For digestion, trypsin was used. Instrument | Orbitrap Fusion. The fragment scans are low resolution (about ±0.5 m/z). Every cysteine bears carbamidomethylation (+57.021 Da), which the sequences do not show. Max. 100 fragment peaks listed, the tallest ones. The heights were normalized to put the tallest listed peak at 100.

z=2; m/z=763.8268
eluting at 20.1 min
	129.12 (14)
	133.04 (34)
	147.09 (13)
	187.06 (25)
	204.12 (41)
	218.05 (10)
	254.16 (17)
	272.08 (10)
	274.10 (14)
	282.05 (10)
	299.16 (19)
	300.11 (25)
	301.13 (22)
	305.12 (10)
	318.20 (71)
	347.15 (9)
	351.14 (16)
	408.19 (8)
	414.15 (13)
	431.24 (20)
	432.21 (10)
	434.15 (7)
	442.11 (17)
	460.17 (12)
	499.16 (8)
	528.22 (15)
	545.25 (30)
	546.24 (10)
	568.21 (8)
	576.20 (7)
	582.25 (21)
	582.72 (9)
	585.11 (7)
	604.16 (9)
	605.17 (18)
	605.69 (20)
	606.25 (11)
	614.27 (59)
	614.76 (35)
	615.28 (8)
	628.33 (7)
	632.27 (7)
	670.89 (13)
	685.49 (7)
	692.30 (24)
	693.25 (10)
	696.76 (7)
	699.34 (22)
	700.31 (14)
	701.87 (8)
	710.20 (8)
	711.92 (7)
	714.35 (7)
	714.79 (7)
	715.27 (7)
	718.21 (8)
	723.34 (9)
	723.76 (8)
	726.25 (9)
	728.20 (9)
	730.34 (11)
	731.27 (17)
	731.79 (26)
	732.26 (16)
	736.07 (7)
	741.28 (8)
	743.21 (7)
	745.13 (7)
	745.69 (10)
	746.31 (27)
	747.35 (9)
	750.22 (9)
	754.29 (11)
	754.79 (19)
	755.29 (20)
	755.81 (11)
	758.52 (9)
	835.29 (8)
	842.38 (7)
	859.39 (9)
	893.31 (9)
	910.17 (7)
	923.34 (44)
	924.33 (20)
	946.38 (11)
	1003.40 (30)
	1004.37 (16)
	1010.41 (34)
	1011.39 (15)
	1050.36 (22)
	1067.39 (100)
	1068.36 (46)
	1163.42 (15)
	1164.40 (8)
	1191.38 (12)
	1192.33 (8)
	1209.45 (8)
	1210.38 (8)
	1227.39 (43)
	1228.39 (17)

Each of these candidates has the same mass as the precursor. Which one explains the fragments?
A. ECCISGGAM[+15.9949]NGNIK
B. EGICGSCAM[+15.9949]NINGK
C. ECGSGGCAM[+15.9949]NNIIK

Which one? B, EGICGSCAM[+15.9949]NINGK. A count of matched b and y ions gives 6 for A, 19 for B and 4 for C.

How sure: high, 99%
Fragment assignments:
1067.39,y10
318.20,y3
614.27,y11^2+
1068.36,y10 iso1
923.34,y8
1227.39,y11
204.12,y2
1010.41,y9
545.25,y5
746.31,y7-17 or b7-18
300.11,b3
187.06,b2
692.30,y6
699.34,y13^2+
1050.36,y10-17
924.33,y8 iso1
431.24,y4
754.79,p-18^2+
1228.39,y11 iso1
442.11,b4-18
1011.39,y9 iso1
528.22,y5-17
129.12,y1-18
147.09,y1
670.89,y12^2+
414.15,y4-17
460.17,b4
1191.38,b11-18
282.05,b3-18
272.08,a3
546.24,y5 iso1
693.25,y6 iso1
604.16,b6
1192.33,b11-18 iso1
1209.45,b11
499.16,b5-18
835.29,b8
576.20,a6